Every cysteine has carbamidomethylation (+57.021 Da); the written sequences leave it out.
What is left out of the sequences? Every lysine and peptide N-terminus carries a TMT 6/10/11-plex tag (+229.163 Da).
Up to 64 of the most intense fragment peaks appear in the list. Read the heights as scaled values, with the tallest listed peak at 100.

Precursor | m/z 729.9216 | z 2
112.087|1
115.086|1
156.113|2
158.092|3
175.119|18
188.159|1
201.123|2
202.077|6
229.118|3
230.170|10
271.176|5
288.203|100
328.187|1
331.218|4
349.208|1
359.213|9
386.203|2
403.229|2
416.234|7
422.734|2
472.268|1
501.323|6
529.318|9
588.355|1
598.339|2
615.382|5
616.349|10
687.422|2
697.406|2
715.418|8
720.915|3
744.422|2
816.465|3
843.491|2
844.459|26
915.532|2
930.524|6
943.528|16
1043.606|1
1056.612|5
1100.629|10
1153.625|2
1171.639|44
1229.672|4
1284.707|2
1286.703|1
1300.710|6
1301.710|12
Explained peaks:
112.087: immonium R-NH3
158.092: y1-NH3
175.119: y1
201.123: int. IS
229.118: int. VE
230.170: whole tag
271.176: y2-NH3
288.203: y2
328.187: int. VEV
331.218: a1
359.213: b1
386.203: y3-NH3
403.229: y3
416.234: b2
501.323: a3
529.318: b3
588.355: a4
598.339: b4-H2O
615.382: y5
616.349: b4
687.422: a5
697.406: b5-H2O
715.418: b5
720.915: precursor-H2O^2
744.422: y6
816.465: a6
843.491: y7
844.459: b6
915.532: a7
930.524: y8
943.528: b7
1043.606: y9
1056.612: b8
1100.629: y10
1153.625: b9-H2O
1171.639: b9
Interpretation: EGISVEVIDLR (confidence 0.99)
PTMs: only the fixed ones
Molecular formula: C61[13C]4H112N15[15N]O21
Precursor error: -0.4 ppm
Share of listed intensity explained: 89%
Backbone bonds with an ion: 10 of 10
Stretches of unproven order: none

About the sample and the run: Biological source: Chryseobacterium sp. P567. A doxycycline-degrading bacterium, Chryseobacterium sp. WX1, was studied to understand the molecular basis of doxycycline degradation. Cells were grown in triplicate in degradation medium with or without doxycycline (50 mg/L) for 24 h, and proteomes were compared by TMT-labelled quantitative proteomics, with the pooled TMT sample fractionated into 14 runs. Recorded for this sample: strain: WX1; material: cells; time: 24 h; medium: doxycycline degradation medium. The digesting enzyme was trypsin. The instrument in this experiment was Orbitrap Exploris 480; ions were fragmented by HCD.